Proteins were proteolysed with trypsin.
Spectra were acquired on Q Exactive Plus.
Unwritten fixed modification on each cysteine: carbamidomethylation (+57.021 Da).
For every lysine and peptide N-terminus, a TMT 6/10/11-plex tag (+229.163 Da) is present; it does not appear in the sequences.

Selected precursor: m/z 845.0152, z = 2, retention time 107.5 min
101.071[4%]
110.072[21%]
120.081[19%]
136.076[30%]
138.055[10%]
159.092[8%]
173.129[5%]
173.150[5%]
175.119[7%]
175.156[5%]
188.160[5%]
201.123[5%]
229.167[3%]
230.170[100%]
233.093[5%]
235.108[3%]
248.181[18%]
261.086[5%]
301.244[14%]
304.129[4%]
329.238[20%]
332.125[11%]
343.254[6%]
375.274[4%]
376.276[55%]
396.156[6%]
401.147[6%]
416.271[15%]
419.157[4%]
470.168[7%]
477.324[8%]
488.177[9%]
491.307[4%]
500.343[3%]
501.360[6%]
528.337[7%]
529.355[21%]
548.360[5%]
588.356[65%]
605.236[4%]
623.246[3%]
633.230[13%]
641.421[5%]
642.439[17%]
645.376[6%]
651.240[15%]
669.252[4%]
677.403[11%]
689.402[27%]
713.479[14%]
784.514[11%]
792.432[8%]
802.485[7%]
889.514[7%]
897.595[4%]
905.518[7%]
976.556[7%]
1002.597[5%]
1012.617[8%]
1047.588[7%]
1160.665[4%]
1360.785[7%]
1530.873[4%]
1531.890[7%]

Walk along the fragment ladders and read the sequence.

With a charge of 2+, the precursor at m/z 845.0152 amounts to 1688.016 Da as a neutral molecule.

y ions: C-terminus first, starting mass water plus a proton (19.018):
y1 376.276: +357.258 = K(+229.16)
y2 477.324: +101.048 = T
y3 548.360: +71.036 = A
y4 677.403: +129.043 = E
y5 792.432: +115.029 = D
y6 905.518: +113.086 = L/I
y7 976.556: +71.038 = A
y8 1047.588: +71.032 = A
y9 1160.665: +113.077 = L/I
y11 1360.785: +200.120 = a mass that would fit L/I + S, or T + V
Whole peptide (MH+) minus the last y ion: 328.24 = V with the terminal +229.16

b series, read from the N-terminus, starting from a proton (1.007):
b1 329.238: +328.231 = V with the terminal +229.16
b2 416.271: +87.033 = S
b3 529.355: +113.084 = L/I
b4 642.439: +113.084 = L/I
b5 713.479: +71.040 = A
b6 784.514: +71.035 = A
b7 897.595: +113.081 = L/I
b8 1012.617: +115.022 = D

VSLLAAIDEATK is the matched peptide, and its calculated mass is 1688.013 Da. The steps do not tell L from I, so the letters chosen there are not shown by the ladders.

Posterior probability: 0.99
Peaks accounted for: 230.17 [whole tag], 376.28 [y1], 529.36 [b3], 329.24 [b1], 642.44 [b4], 416.27 [b2], 713.48 [b5], 301.24 [a1], 784.51 [b6], 677.40 [y4], 1012.62 [b8], 792.43 [y5], 477.32 [y2], 976.56 [y7], 1047.59 [y8], 905.52 [y6], 1360.79 [y11], 501.36 [a3], 548.36 [y3], 1160.67 [y9], 897.60 [b7]